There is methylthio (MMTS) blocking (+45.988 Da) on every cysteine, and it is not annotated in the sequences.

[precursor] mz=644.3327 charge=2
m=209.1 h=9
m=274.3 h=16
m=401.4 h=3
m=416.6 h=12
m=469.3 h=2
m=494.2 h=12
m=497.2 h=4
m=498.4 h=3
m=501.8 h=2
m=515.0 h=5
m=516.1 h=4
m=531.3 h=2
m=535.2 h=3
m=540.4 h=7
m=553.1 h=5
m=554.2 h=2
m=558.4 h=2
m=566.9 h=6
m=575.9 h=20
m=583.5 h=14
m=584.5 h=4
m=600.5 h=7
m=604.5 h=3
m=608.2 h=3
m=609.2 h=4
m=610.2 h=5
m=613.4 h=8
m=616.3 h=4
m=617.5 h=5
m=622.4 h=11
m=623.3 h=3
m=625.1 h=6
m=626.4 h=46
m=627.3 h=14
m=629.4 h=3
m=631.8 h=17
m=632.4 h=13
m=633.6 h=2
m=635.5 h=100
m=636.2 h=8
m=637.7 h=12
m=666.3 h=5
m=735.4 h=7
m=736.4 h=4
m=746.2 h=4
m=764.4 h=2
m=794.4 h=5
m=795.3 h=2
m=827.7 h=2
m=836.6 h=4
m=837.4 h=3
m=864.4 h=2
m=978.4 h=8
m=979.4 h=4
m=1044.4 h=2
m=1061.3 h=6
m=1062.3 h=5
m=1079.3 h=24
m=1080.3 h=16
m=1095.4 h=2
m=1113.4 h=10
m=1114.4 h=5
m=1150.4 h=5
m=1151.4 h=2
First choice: HATNELKGFDR (prob. 0.90)
Modifications: none
Calculated monoisotopic mass: 1286.6367 Da
Bond coverage: 8 of 10
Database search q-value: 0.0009
Protein's organism: Bemisia tabaci
Assignments: 635.5 [precursor-H2O++] | 1079.3 [y9+] | 575.9 [y10++] | 1080.3 [y9+ 13C] | 494.2 [y4+] | 622.4 [y5+] | 1113.4 [b10+] | 209.1 [b2+] | 978.4 [y8+] | 735.4 [y6+] | 540.4 [y9++] | 666.3 [b6+] | 794.4 [b7+] | 1114.4 [b10+ 13C] | 553.1 [b5+] | 979.4 [y8+ 13C] | 736.4 [y6+ 13C] | 623.3 [y5+ 13C] | 535.2 [b5-H2O+] | 554.2 [b5+ 13C] | 864.4 [y7+] | 1095.4 [b10-H2O+] | 795.3 [b7+ 13C]

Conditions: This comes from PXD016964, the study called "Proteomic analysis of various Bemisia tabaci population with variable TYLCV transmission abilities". Taxon: Bemisia tabaci. Conditions of this sample: material: whole adult insects; medium: cotton seedlings. The digestion used trypsin. Mass spectrometer: LTQ Orbitrap Velos. Fragment tolerance: 0.5 m/z.